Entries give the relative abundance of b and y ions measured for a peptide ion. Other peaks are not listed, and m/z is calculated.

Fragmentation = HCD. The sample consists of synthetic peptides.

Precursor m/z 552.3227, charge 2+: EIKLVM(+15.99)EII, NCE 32
132.102 617 y1
243.134 131 b2
245.186 216 y2
365.712 63 b6 2+
371.229 87 b3
430.233 44 b7 2+
484.313 156 b4
583.381 201 b5
730.417 428 b6
859.459 999 b7
861.511 103 y7
972.543 88 b8

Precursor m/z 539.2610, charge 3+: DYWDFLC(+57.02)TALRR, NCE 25
175.119 5 y1
279.098 68 b2
308.698 2 y5 2+
388.713 10 y6 2+
445.255 35 y7 2+
465.177 9 b3
515.341 1 y4
518.790 122 y8 2+
576.303 403 y9 2+
580.204 6 b4
616.389 1 y5
669.343 999 y10 2+
727.272 1 b5
750.874 6 y11 2+
776.420 1 y6

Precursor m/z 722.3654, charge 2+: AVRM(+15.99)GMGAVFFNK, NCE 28
147.113 890 y1
261.156 999 y2
327.214 86 b3
395.689 144 b8 2+
408.224 791 y3
518.757 84 b10 2+
555.293 550 y4
637.313 84 y11 2+
662.311 135 b6
782.420 128 y7
790.370 418 b8
889.438 889 b9
1036.507 734 b10
1183.575 378 b11
1297.618 167 b12